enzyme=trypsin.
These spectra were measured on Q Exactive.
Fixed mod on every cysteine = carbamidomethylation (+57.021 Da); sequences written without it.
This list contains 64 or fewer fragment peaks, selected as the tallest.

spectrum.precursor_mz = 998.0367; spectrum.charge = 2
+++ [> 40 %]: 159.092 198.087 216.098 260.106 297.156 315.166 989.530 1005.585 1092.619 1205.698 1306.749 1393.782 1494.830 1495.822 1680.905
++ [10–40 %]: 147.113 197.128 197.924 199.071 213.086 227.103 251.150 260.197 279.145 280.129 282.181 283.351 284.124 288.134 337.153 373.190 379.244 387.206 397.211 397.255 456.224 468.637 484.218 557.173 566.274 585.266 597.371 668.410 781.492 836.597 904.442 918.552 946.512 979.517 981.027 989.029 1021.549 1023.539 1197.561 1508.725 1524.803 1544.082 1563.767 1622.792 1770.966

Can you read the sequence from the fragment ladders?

Precursor m/z 998.0367 at 2+ works out to 1994.059 Da neutral mass.

With water plus a proton (19.018) as the starting point, the y ladder from the C-terminus reads:
y1 147.113: +128.095 = K
y2 260.197: +113.084 = L/I
y3 397.255: +137.058 = H
y5 597.371: +200.116 = a gap consistent with L/I + S, or T + V
y6 668.410: +71.039 = A
y7 781.492: +113.082 = L/I
y8 918.552: +137.060 = H
y9 1005.585: +87.033 = S
y10 1092.619: +87.034 = S
y11 1205.698: +113.079 = L/I
y12 1306.749: +101.051 = T
y13 1393.782: +87.033 = S
y14 1494.830: +101.048 = T
y15 1680.905: +186.075 = W
Gap from the last y ion to MH+: 314.16 = a gap consistent with K + W

Start at 1.007 (a proton) and follow the b series from the N-terminus:
b2 216.098: +215.091 = a gap consistent with N + T, or Q + S
b3 315.166: +99.068 = V

Reading, N- to C-terminus: {215.091}VWTSTLSSHLA{200.116}HLK (unresolved stretches are given as masses). Leu and Ile weigh the same, so both are written L.

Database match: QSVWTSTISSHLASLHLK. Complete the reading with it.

The gap of 215.091 is QS, calculated 215.091.
The gap of 200.116 is SL, calculated 200.116.
The peptide's calculated mass is 1994.059 Da.

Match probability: 0.99
Explained peaks: 147.113 y1+, 159.092 immonium W, 198.087 b2-H2O+, 199.071 b2-NH3+, 216.098 b2+, 251.150 int. HL, 260.197 y2+, 288.134 int. WT, 297.156 b3-H2O+, 315.166 b3+, 379.244 y3-H2O+, 387.206 int. VWT, 397.255 y3+, 484.218 b4-NH3+, 585.266 b5-NH3+, 597.371 y5+, 668.410 y6+, 781.492 y7+, 918.552 y8+, 989.029 prec-H2O++, 989.530 prec-NH3++, 1005.585 y9+, 1092.619 y10+, 1197.561 b11-NH3+, 1205.698 y11+, 1306.749 y12+, 1393.782 y13+, 1494.830 y14+, 1495.822 y14+ isotope, 1680.905 y15+